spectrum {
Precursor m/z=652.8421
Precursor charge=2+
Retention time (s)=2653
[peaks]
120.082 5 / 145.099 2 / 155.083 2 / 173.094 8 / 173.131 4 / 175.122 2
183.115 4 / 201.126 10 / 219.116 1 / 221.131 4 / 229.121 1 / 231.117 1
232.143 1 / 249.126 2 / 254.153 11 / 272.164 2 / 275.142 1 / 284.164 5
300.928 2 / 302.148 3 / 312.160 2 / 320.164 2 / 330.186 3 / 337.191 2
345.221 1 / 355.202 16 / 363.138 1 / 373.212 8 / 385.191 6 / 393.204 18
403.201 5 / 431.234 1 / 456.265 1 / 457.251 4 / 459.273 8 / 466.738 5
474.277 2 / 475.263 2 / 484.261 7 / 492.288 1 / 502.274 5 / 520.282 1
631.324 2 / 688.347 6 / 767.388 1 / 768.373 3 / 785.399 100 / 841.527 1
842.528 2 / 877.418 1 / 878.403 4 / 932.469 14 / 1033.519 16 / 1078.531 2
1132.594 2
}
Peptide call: ATVTFPGGDNLGR
Certainty: 99%
Mods: none
Elemental formula: C56H89N17O19
Intensity explained: 82%
Measured neutral mass: 1303.670 Da
Explained peaks: immonium F = 120.082 | a2 = 145.099 | b2-H2O = 155.083 | b2 = 173.094 | int TV-CO = 173.131 | y1 = 175.122 | int TV-H2O = 183.115 | int TV = 201.126 | int TF-CO = 221.131 | int TF-H2O = 231.117 | y2 = 232.143 | int TF = 249.126 | b3-H2O = 254.153 | b3 = 272.164 | b4-H2O = 355.202 | b4 = 373.212 | y8^2 = 393.204 | int TFPG = 403.201 | y4 = 459.273 | y9^2 = 466.738 | a5 = 492.288 | b5-H2O = 502.274 | b5 = 520.282 | y6 = 631.324 | y7 = 688.347 | y8-H2O = 767.388 | y8-NH3 = 768.373 | y8 = 785.399 | y9 = 932.469 | y10 = 1033.519 | y11 = 1132.594

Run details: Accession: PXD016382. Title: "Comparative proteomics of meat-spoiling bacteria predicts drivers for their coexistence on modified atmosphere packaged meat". Recorded for this sample: material: bacterial cells; medium: meat simulation medium; time: exponential growth phase. Proteolysis was carried out with trypsin. MS instrument: Q Exactive HF-X | fragmentation: HCD.